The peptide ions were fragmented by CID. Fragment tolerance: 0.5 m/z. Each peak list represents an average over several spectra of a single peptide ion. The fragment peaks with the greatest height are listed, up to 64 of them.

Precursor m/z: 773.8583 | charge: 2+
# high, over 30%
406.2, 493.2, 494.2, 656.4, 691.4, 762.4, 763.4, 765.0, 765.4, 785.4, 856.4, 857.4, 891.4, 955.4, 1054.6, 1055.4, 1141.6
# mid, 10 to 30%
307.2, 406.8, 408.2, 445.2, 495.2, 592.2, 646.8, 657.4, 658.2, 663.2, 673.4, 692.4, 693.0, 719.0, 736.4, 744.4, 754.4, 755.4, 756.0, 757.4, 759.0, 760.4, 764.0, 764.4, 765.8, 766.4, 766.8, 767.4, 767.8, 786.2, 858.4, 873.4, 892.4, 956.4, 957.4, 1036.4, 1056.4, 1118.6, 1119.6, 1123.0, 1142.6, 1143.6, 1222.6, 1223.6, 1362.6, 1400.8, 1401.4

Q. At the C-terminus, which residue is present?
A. That is lysine (K).

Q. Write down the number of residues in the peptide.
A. The peptide is 13 residues long.

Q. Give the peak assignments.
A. 307.2 (y(2) +C[Carbamidomethyl]K), 406.2 (y(3) +V), 493.2 (y(4) +S), 656.4 (y(5) +Y), 785.4 (y(6) +E), 856.4 (y(7) +A), 955.4 (y(8) +V), 1118.6 (y(9) +Y), 1362.6 (y(11) +DE), 592.2 (b(5)), 691.4 (b(6) +V), 762.4 (b(7) +A), 891.4 (b(8) +E), 1054.6 (b(9) +Y), 1141.6 (b(10) +S), 673.4 (b(6)-H2O), 744.4 (b(7)-H2O), 873.4 (b(8)-H2O), 1222.6 (b(11)-H2O), 765.0 (precursor-H2O^2), 494.2 (y(4) iso1), 657.4 (y(5) iso1), 692.4 (b(6) iso1), 857.4 (y(7) iso1), 892.4 (b(8) iso1), 956.4 (y(8) iso1), 1055.4 (b(9) iso1), 1119.6 (y(9) iso1), 1142.6 (b(10) iso1), 1223.6 (b(11)-H2O iso1)

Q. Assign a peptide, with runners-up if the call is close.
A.
* ALDEYVAEYSVC[Carbamidomethyl]K: 99%

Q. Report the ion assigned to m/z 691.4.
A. m/z: 691.4 | Ion: b(6) | Description: the first 6 residues (ALDEYV), charge 1+

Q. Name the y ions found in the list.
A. y2, y3, y4, y5, y6, y7, y8, y9 and y11.